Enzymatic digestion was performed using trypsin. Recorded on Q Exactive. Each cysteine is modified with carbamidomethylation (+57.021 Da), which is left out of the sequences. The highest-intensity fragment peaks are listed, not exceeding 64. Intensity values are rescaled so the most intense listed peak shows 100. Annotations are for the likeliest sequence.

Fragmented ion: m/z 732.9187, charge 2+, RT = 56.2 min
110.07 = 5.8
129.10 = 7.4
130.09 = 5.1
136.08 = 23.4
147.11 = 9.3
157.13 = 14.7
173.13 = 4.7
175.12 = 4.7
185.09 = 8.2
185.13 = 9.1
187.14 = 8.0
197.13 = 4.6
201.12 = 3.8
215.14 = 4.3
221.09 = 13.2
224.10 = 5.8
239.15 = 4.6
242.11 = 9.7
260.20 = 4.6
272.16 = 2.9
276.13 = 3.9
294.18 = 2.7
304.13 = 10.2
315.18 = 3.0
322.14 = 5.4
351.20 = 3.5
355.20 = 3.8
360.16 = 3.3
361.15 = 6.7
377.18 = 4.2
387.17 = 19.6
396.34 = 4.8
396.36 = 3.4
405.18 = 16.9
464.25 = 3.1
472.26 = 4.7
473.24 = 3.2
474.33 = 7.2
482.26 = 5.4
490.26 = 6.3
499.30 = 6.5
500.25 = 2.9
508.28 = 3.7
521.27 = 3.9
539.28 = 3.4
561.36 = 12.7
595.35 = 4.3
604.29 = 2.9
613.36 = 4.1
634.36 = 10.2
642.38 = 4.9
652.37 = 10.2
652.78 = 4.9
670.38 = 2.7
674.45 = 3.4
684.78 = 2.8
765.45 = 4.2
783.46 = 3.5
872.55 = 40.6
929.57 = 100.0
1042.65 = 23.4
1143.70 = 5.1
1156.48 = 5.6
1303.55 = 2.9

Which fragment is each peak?
129.10: y1-H2O, 130.09: y1-NH3, 136.08: immonium Y, 147.11: y1, 173.13: IS-CO internal, 187.14: TI-CO internal, 197.13: TI-H2O internal, 201.12: IS internal, 215.14: TI internal, 221.09: b2, 260.20: y2, 272.16: TIG internal, 304.13: b3-H2O, 322.14: b3, 405.18: b4-H2O, 474.33: y4, 561.36: y5, 613.36: PTISTI internal, 642.38: y13-H2O^2, 674.45: y6, 872.55: y8, 929.57: y9, 1042.65: y10, 1143.70: y11

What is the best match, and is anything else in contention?
#1 YGTTIGPTISTIIK | very strong

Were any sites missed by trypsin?
Missed cleavages: none.

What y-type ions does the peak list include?
y1, y2, y4, y5, y6, y8, y9, y10 and y11.

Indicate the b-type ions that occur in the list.
b2 and b3.